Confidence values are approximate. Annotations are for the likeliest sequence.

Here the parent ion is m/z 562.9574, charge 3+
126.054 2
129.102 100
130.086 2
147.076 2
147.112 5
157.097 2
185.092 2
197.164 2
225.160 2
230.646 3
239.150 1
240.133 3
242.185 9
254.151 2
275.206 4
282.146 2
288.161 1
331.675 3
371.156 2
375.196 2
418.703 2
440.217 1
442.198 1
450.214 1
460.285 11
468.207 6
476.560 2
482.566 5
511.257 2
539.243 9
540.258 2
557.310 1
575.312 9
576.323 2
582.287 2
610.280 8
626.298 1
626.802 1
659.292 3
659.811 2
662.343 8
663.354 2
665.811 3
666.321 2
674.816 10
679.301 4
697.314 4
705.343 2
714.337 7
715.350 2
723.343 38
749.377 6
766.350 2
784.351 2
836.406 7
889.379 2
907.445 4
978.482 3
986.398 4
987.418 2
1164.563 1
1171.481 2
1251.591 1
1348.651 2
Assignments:
- 147.112: y1 +K
- 275.206: y2 +K
- 460.285: y4 +GQ
- 230.646: y4 2+
- 575.312: y5 +N[Deamidated]
- 288.161: y5 2+
- 662.343: y6 +S
- 331.675: y6 2+
- 749.377: y7 +S
- 375.196: y7 2+
- 836.406: y8 +S
- 418.703: y8 2+
- 907.445: y9 +A
- 978.482: y10 +A
- 626.298: y13 2+ +SGE
- 674.816: y14 2+ +P
- 450.214: y14 3+
- 723.343: y15 2+ +P
- 482.566: y15 3+
- 242.185: b2 +LK
- 129.102: y1-H2O
- 130.086: y1-NH3
- 665.811: y14-H2O 2+
- 714.337: y15-H2O 2+
- 225.160: b2-NH3
- 157.097: int PS-CO
- 185.092: int PS
- 371.156: int PSGE
- 468.207: int PPSGE
- 539.243: int PPSGEA
- 626.802: y13 2+ isotope
Proposed sequence: LKPPSGEAASSSN[Deamidated]GQKK, probability 0.99
PTMs: deamidation on N13 | Molecular formula: C70H119N21O27 | Calculated monoisotopic mass: 1685.8584 Da | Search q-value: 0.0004 | From protein: Putative regulatory protein FmdB zinc ribbon domain-containing protein (NITMOv2_2050, A0A0K2GD03) | Location: 61-77 | Organism: Nitrospira moscoviensis | Observed mass: 1685.850 Da | Residues the ladder does not order: L1-K2, S5-E7, G14-Q15

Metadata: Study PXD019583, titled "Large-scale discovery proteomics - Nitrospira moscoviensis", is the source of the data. Sample species: Nitrospira moscoviensis. Conditions of this sample: run type: fraction series; strain: M-1; genome: NZ_CP011801.1; material: cells; medium: NOB mineral salts medium with nitrite; setting: membrane bioreactor, steady state; extract: soluble protein fraction, high pH reversed-phase fractionated; fraction: high pH fraction 2. Protease: trypsin. Mass spectrometer: Q Exactive.